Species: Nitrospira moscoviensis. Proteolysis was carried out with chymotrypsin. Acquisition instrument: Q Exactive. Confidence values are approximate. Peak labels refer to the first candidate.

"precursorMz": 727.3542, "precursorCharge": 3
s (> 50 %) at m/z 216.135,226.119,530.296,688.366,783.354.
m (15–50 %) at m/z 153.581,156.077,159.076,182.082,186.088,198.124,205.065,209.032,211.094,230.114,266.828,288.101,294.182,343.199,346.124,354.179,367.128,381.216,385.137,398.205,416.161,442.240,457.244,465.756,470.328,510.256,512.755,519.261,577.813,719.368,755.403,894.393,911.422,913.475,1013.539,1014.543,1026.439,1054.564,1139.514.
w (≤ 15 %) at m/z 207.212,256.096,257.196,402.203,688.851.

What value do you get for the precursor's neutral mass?
Result 2179.041 Da; calc: (m/z − 1.00728) × 3.

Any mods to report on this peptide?
Negative.

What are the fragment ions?
294.182 = y2; 381.216 = y3; 510.256 = y4; 783.354 = y7; 911.422 = y8; 1026.439 = y9; 1139.514 = y10; 159.076 = b2; 530.296 = b5; 688.366 = b7; 913.475 = b9; 457.244 = b9^2; 577.813 = b11^2; 894.393 = y8-NH3; 512.755 = b10-NH3^2; 186.088 = internal-QG; 198.124 = internal-PQ-CO; 216.135 = internal-SK; 226.119 = internal-PQ; 257.196 = internal-KK; 346.124 = internal-SEE; 354.179 = internal-PQQ

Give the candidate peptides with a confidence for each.
SAKKDSAPQQLDQGSEESKF [confident]

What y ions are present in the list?
y2, y3, y4, y7, y8, y9 and y10.